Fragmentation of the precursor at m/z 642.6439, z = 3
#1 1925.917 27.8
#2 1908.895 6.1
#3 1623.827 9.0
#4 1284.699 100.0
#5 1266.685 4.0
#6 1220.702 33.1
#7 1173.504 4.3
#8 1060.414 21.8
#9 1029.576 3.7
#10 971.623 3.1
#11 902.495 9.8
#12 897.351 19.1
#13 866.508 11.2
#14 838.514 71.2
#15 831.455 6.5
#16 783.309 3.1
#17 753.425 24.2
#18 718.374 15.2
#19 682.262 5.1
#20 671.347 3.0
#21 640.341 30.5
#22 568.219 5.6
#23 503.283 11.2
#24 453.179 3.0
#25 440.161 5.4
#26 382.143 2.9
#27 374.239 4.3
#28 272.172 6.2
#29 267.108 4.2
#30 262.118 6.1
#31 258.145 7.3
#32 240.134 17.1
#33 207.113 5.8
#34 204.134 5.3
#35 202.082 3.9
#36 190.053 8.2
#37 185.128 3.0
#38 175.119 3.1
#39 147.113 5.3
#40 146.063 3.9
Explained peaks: y1 147.113, y2 204.134, y4 374.239, y5 503.283, y6 640.341, y7 753.425, y8 866.508, y9 1029.576, y14 1623.827, b3 440.161, b4 568.219, b5 682.262, b6 783.309, b7 897.351, b8 1060.414, b9 1173.504, y12-NH3²⁺ 671.347, a1 146.063, precursor 1925.917
ID: [Acetyl]-MEHQNTNYLLHEGLGK
Confidence: high
Next best: none found
Modifications: acetylation on the N-terminus
Monoisotopic mass: 1924.9101 Da
Precursor error: -0.1 ppm
Share of listed intensity explained: 39%
Residues whose order the peaks leave open: M1-E2, G13-L14

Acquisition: The sample was obtained from Mus musculus. The study identifies RNA sequence elements in mouse 3′ UTRs that direct transcripts to neurites, using a massively parallel reporter assay in neuronal cell lines. Proteins binding the identified localization elements were found by pull-down with desthiobiotinylated RNA probes from lysates of differentiated CAD or N2a cells, followed by LC-MS/MS. enzyme=trypsin. The instrument in this experiment was Q Exactive HF. The software merged each recognised isotope cluster into one peak at charge 1.